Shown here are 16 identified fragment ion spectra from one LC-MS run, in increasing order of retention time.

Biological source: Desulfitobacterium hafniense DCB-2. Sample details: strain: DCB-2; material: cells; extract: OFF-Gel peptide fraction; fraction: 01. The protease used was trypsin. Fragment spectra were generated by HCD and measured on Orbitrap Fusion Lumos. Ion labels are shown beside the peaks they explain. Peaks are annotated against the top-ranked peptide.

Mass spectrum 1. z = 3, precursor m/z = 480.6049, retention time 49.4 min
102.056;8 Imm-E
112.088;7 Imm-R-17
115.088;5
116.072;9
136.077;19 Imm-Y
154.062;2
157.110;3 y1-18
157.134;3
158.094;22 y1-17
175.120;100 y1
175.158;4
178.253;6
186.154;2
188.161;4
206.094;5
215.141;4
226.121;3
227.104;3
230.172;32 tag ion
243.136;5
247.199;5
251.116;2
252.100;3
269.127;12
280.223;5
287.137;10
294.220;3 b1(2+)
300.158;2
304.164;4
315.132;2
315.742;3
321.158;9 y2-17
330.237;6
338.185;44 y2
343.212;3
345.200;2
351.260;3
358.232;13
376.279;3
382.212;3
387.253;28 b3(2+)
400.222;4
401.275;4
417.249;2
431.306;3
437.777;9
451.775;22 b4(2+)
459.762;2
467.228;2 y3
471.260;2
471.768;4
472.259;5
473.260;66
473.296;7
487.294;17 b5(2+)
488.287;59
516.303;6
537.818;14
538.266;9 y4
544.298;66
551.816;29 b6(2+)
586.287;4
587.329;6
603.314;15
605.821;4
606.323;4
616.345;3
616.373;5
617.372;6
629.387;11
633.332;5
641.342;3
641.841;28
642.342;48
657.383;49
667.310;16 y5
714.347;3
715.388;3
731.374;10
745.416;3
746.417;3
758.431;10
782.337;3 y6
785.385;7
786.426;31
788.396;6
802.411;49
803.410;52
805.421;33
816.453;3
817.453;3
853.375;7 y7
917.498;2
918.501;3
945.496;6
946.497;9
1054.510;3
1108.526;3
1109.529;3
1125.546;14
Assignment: (+229.16)-K(+229.16)ADEAEYR
Estimated confidence: high

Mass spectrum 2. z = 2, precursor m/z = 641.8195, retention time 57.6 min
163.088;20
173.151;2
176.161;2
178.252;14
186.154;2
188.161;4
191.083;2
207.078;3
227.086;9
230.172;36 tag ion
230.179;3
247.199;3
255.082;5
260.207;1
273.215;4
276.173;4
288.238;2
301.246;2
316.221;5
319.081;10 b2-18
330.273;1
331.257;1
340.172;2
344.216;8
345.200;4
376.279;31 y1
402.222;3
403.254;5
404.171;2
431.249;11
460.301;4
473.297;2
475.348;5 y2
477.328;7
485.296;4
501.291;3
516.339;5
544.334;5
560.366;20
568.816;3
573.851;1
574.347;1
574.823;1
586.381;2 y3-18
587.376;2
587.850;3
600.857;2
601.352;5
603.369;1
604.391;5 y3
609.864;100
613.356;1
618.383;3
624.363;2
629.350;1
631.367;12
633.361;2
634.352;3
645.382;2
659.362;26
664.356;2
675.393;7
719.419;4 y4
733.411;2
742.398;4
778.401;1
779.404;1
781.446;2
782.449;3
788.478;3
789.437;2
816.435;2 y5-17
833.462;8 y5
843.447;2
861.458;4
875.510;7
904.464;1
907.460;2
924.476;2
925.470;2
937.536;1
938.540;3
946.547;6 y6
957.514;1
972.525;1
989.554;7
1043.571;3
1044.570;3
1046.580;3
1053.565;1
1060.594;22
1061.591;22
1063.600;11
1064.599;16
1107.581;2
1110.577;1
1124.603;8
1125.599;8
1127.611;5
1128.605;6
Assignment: (+42.01)-M(+15.99)M(+15.99)INDEVK(+229.16)
Estimated confidence: fairly high

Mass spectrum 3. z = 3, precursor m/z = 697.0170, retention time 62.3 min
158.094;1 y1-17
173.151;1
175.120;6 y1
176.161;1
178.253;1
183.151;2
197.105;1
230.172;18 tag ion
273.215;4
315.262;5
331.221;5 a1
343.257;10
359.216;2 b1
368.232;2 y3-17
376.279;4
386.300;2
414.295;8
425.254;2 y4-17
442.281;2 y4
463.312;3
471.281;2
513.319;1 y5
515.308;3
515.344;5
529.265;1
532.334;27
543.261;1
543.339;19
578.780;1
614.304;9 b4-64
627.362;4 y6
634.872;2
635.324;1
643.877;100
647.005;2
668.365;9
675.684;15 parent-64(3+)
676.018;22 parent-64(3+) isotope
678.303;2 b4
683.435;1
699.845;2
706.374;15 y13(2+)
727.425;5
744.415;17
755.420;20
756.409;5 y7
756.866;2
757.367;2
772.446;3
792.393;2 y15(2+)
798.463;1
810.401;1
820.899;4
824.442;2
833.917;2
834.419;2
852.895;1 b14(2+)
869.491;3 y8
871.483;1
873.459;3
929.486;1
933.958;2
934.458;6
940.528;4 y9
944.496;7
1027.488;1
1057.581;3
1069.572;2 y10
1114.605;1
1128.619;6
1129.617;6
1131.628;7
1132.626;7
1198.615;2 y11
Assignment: (+229.16)-EM(+15.99)GDGREEAIENAGPIR
Estimated confidence: fairly high

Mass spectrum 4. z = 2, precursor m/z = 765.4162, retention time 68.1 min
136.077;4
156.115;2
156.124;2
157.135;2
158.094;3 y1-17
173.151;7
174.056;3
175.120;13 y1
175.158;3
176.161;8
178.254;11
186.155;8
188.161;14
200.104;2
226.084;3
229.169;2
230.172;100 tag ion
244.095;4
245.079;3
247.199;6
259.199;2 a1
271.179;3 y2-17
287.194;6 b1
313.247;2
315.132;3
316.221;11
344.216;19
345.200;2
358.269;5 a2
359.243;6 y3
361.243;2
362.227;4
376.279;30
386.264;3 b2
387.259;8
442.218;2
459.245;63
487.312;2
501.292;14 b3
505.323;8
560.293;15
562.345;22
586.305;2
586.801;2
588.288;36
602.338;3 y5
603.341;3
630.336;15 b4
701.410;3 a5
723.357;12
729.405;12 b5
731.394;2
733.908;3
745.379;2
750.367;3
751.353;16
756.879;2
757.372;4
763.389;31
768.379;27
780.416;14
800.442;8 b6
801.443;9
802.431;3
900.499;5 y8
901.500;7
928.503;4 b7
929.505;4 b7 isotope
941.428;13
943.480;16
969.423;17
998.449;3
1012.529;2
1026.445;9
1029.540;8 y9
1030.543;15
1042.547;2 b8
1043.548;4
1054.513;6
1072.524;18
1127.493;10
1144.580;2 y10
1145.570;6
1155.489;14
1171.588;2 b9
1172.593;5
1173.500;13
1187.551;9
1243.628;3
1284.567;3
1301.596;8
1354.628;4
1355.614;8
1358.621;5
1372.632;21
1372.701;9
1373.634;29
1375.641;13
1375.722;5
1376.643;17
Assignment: (+229.16)-GVDEVAQNEALR
Estimated confidence: fairly high

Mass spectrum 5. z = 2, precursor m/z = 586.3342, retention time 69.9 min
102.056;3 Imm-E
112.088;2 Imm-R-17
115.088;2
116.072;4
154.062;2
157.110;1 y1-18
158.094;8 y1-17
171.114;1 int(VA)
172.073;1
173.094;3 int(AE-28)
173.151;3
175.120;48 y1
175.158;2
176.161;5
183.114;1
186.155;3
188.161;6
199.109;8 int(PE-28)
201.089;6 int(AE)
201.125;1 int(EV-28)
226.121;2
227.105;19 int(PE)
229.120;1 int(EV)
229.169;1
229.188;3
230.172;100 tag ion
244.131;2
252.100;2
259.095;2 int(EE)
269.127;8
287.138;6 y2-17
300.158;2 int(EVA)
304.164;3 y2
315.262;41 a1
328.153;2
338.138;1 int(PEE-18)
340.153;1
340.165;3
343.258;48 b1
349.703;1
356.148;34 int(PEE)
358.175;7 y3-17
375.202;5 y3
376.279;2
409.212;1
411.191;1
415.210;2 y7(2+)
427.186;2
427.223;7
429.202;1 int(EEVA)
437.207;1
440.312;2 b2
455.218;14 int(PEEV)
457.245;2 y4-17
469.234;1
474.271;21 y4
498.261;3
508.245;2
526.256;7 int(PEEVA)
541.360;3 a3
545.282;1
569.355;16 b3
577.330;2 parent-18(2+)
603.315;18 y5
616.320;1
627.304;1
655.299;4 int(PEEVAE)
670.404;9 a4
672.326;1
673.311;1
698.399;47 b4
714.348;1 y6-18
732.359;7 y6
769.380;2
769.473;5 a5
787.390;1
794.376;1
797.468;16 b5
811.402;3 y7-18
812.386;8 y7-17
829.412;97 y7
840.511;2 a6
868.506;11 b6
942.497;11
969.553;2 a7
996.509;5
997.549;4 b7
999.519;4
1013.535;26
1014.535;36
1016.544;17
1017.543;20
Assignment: (+229.16)-LPEEVAER
Estimated confidence: high

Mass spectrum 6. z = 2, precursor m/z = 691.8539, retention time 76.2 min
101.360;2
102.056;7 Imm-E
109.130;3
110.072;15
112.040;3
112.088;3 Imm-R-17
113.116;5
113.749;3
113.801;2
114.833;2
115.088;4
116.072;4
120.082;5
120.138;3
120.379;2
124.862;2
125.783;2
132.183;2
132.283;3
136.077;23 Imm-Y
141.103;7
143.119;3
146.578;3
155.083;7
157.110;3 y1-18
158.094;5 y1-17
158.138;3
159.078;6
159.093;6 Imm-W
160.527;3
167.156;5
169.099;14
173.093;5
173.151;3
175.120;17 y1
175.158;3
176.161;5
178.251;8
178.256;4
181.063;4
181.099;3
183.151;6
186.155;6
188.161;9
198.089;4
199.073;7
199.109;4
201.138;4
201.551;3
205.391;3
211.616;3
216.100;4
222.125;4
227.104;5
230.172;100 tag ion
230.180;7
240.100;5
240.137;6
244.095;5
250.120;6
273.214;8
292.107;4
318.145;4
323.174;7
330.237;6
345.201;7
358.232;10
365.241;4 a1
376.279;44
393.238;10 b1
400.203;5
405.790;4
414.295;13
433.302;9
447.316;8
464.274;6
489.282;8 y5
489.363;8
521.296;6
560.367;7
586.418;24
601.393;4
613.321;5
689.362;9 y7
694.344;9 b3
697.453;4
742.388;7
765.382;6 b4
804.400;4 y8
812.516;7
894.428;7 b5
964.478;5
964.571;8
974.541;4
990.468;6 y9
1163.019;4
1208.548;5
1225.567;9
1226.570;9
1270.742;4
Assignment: (+229.16)-YWDAEGGSIR
Estimated confidence: high

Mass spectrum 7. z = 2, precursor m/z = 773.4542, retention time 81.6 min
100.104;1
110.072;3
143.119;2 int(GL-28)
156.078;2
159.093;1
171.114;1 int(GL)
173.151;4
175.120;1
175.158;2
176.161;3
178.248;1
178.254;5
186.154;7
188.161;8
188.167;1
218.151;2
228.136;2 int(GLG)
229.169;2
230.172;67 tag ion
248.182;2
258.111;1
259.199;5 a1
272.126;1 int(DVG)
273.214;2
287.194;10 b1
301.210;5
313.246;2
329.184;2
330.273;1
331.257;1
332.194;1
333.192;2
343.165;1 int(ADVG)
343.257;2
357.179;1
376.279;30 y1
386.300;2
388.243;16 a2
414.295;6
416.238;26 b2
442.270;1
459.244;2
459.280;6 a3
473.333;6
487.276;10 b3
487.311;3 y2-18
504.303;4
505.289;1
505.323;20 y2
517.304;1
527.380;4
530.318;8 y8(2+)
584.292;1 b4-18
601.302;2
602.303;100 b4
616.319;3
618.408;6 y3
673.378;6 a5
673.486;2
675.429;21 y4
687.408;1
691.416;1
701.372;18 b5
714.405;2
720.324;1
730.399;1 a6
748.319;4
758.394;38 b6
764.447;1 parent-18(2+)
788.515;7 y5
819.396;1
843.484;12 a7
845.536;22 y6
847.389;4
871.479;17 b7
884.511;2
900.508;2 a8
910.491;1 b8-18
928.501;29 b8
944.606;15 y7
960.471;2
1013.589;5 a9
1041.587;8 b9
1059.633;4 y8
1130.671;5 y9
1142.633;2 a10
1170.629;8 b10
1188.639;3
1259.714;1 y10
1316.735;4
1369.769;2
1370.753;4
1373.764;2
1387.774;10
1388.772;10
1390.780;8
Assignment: (+229.16)-GEADVGLGIEK(+229.16)
Estimated confidence: high

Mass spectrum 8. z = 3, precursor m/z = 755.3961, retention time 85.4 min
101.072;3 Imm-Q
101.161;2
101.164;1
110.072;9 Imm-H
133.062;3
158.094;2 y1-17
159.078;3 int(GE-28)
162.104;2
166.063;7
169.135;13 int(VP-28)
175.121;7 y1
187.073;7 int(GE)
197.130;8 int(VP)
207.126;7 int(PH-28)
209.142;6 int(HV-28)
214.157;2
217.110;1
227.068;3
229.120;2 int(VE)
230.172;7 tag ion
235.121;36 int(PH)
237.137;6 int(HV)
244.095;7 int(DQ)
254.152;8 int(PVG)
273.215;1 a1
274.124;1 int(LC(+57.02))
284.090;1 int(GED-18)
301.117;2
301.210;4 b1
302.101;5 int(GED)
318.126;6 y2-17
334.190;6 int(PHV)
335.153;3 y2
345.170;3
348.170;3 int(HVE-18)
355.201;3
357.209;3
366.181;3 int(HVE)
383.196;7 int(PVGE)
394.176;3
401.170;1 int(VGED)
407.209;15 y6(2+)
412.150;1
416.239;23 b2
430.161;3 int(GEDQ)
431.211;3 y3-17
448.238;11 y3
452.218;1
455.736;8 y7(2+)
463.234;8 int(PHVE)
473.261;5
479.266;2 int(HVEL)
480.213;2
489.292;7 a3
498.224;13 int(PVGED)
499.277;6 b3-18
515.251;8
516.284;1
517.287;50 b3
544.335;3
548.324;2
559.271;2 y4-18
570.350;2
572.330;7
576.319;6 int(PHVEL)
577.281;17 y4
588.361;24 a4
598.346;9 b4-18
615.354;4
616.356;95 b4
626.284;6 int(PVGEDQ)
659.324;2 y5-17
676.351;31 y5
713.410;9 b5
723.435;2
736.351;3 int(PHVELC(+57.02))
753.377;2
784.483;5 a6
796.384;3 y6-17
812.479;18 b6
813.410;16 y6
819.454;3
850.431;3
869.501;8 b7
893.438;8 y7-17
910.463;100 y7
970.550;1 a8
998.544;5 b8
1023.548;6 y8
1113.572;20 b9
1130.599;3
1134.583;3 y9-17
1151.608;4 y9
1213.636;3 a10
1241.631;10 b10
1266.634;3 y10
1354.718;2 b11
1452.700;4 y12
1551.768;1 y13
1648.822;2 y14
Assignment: (+229.16)-ADTVPVGEDQIPHVELC(+57.02)R
Estimated confidence: high

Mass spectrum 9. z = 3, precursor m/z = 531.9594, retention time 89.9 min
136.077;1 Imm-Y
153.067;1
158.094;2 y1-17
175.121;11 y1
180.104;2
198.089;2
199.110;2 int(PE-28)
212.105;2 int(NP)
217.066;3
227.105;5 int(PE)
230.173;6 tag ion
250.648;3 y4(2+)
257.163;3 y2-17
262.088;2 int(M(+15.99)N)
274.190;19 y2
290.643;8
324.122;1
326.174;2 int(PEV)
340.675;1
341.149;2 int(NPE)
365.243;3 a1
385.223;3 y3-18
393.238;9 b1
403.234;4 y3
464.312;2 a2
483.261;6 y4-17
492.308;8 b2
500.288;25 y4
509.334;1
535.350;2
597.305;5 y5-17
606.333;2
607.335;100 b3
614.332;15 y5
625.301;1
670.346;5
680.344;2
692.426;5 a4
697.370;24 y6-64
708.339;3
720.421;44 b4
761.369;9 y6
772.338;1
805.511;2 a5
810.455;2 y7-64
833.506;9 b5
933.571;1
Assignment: (+229.16)-YVDLIM(+15.99)NPEVR
Estimated confidence: high

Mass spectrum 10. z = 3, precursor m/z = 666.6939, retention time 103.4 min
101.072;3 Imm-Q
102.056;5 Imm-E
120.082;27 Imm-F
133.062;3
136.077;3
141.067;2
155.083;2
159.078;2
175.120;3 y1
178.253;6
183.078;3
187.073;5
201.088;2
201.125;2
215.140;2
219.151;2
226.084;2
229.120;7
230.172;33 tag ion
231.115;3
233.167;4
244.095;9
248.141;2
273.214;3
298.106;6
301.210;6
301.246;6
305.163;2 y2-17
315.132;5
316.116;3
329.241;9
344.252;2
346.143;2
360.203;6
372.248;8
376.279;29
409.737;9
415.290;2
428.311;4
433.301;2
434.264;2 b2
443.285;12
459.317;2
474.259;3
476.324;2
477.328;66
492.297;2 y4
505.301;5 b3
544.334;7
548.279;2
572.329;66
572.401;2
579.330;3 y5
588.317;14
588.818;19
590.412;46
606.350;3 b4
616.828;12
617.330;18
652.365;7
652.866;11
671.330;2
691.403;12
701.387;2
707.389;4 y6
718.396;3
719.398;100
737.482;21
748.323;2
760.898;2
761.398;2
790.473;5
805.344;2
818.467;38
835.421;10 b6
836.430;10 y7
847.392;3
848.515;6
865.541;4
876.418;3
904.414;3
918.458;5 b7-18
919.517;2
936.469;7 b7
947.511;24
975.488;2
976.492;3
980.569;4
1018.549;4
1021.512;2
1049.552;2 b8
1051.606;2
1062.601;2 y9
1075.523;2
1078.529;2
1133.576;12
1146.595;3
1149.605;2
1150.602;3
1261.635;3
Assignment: (+229.16)-FGATNDTIIEQSGIFR
Estimated confidence: fairly high

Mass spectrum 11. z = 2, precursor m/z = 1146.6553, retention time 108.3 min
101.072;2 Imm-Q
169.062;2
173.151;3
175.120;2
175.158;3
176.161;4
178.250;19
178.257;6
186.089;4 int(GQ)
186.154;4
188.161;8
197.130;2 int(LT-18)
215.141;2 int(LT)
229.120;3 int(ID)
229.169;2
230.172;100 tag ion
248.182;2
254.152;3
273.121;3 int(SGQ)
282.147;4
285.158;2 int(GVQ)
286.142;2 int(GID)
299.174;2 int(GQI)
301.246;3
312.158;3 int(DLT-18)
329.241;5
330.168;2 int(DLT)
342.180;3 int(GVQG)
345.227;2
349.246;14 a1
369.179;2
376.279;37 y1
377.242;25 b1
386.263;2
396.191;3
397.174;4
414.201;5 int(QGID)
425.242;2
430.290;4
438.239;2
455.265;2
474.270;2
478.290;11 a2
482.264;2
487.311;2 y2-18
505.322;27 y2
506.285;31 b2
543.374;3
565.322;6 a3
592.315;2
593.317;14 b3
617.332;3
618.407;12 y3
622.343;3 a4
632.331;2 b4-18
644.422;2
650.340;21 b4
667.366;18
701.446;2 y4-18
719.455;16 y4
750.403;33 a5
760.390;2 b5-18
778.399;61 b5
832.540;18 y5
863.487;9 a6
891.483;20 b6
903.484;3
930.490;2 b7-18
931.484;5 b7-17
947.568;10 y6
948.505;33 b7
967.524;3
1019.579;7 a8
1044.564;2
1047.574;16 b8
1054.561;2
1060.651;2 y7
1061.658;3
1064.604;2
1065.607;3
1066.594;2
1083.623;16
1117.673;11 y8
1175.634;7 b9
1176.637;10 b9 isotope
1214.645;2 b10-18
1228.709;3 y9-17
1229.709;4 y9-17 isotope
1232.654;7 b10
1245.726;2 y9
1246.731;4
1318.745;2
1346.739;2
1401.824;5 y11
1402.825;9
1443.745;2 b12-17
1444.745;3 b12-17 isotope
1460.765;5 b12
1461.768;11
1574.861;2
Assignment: (+229.16)-FESGQIGVQGIDLTIEK(+229.16)
Estimated confidence: high

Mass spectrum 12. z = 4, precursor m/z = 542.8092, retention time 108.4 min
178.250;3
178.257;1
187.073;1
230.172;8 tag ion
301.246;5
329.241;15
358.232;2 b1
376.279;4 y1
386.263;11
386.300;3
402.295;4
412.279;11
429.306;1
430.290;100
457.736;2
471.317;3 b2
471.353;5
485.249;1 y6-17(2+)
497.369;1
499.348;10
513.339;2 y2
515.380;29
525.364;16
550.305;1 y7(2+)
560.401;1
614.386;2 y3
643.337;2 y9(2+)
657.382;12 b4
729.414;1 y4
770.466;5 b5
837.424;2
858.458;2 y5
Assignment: (+229.16)-QIADLIGEIQEDTHK(+229.16)
Estimated confidence: fairly high

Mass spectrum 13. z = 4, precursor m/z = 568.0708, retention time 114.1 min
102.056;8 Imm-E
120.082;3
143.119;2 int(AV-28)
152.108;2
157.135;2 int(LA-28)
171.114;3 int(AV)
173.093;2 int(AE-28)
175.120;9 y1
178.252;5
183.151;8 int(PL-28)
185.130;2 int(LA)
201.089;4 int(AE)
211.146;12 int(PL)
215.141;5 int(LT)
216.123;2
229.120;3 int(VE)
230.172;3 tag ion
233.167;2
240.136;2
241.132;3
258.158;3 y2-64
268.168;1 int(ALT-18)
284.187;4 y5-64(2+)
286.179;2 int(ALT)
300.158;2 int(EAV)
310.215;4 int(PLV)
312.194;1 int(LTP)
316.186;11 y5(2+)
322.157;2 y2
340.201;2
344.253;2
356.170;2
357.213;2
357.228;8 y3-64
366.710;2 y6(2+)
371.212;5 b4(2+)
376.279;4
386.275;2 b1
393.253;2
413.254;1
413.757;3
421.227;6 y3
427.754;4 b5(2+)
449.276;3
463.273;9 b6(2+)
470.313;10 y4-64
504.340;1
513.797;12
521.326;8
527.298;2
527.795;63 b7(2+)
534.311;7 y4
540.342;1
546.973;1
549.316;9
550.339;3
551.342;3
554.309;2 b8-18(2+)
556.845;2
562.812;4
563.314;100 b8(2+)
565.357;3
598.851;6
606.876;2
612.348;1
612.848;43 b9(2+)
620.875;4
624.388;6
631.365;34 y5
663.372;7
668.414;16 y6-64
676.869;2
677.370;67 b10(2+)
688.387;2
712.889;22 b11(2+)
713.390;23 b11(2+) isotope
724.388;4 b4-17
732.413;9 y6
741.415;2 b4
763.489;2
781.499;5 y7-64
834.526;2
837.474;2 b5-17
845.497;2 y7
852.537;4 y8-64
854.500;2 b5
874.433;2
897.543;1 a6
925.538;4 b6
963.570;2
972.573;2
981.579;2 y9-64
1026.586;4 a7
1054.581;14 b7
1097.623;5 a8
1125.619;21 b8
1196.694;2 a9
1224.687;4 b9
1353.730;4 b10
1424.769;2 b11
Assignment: (+229.16)-RPEELAEAVEALTPLVM(+15.99)R
Estimated confidence: high

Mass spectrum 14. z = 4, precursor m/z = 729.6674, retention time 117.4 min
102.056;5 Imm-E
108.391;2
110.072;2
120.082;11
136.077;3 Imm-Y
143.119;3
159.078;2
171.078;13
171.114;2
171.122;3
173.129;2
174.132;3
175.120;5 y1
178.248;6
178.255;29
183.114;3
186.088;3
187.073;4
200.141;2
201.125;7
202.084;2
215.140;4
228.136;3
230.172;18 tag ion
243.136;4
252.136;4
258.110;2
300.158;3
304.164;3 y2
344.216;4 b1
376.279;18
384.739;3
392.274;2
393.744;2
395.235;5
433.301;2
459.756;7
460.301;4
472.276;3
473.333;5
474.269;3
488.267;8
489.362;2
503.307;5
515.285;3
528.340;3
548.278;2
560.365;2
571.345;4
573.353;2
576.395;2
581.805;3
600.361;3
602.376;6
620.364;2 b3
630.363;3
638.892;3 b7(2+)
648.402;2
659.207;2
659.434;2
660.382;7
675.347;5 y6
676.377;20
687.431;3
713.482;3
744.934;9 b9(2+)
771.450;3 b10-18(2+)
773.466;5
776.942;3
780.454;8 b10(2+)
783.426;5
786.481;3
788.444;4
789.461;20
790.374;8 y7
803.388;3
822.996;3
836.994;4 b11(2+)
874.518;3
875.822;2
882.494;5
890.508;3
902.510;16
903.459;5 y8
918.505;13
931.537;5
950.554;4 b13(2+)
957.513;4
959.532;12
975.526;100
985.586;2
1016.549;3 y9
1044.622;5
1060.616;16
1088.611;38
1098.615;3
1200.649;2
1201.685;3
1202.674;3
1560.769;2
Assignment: (+229.16)-NYLIGEK(+229.16)PDAIINIIDGSNLER
Estimated confidence: fairly high

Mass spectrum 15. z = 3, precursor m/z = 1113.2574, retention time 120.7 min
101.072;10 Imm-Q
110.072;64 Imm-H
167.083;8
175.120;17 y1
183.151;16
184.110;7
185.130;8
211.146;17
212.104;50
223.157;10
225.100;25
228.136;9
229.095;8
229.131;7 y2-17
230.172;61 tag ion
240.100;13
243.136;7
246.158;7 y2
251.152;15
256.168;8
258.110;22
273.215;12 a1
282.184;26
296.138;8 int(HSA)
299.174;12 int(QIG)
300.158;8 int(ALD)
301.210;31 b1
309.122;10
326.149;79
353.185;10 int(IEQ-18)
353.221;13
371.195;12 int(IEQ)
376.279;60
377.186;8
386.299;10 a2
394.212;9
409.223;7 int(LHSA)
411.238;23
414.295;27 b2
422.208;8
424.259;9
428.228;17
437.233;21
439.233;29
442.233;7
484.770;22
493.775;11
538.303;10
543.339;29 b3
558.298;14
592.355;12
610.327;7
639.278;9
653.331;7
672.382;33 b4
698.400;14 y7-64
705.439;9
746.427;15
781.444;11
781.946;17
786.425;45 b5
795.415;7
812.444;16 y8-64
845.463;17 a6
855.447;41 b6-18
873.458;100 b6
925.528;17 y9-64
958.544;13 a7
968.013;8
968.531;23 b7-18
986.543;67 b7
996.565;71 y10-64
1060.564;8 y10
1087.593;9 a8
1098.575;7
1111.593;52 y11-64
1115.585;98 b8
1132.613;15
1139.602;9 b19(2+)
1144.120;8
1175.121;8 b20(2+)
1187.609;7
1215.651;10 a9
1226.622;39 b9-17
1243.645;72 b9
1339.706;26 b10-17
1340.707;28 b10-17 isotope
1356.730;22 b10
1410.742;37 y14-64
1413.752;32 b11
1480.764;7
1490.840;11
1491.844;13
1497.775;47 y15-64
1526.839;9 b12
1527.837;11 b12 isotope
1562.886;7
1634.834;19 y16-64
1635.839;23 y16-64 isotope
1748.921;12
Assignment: (+229.16)-AIEENSIEQIGILHSALDDAINAAQVM(+15.99)AR
Estimated confidence: high

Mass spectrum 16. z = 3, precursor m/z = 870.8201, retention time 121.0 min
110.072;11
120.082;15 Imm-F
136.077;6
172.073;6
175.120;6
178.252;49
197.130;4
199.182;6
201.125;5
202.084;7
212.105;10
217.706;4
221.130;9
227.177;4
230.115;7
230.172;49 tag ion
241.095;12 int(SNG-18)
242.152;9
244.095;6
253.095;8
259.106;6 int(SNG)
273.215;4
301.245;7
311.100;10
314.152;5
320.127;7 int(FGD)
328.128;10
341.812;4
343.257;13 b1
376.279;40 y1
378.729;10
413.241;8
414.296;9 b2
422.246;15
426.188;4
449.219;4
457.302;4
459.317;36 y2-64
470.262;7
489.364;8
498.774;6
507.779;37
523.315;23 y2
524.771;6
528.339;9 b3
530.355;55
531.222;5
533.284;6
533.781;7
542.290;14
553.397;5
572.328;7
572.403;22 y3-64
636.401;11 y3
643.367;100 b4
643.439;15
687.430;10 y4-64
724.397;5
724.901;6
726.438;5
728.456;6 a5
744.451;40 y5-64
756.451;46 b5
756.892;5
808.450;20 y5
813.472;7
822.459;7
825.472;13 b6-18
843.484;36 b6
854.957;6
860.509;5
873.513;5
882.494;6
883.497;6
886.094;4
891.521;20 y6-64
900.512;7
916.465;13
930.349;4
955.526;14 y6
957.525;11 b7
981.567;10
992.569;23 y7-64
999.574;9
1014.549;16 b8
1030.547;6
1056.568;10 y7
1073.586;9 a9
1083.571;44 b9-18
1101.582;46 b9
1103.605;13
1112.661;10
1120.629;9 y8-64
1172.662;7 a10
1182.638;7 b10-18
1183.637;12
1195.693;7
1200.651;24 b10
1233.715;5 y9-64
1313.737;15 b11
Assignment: (+229.16)-LANDLSNGSVLLQTFGDIM(+15.99)K(+229.16)
Estimated confidence: high